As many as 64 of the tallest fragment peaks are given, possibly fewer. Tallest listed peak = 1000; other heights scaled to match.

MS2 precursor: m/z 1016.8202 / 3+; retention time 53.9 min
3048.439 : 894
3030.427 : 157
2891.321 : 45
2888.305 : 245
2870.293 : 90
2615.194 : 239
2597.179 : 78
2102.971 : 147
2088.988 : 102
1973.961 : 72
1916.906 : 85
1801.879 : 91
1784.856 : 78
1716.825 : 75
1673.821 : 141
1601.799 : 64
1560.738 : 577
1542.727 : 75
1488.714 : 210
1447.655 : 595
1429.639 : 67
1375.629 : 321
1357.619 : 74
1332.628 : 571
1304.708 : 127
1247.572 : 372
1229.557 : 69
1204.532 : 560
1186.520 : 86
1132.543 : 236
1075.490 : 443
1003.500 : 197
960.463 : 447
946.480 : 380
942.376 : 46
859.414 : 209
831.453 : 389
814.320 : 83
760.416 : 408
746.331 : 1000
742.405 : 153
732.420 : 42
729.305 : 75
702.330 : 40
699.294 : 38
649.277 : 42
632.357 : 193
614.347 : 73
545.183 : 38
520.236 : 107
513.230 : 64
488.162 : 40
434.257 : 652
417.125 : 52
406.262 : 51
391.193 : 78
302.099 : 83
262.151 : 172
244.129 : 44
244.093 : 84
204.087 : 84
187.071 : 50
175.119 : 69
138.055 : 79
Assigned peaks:
m/z 175.12: y1+
m/z 262.15: y2+
m/z 391.19: y3+
m/z 520.24: y4+
m/z 649.28: y5+
m/z 746.33: y6+
m/z 859.41: y7+
m/z 960.46: y8+
m/z 1075.49: y9+
m/z 1204.53: y10+
m/z 699.29: b7+
m/z 1973.96: b15+
m/z 2088.99: b16+
m/z 729.31: y6-NH3+
m/z 1186.52: y10-H2O+
m/z 3048.44: prec+
m/z 244.09: int(ADG)
m/z 302.10: int(DGE)
m/z 417.13: int(DGED)
m/z 513.23: int(PTQAD)
Suggested sequence: EPTQADGEDQILDK(tmtpro)EDTLPEEESR (prob. 90%)
Mods: a TMTpro tag on K14 | Share of listed intensity explained: 37% | Cleavages seen: 11 of 23 | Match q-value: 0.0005 | Protein's organism: Rattus norvegicus | Stretches of unproven order: E1-G7, E8-K14

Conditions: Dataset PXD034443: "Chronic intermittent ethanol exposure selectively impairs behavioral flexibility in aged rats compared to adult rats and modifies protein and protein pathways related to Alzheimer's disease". Sampled organism(s): Rattus norvegicus. Recorded for this sample: material: hippocampus; time: young adult (8 weeks old at start); tmt mix: ethanol gavage and water gavage rats; fraction: 18. Enzymatic digestion was performed using trypsin. The measurements were made on Q Exactive HF.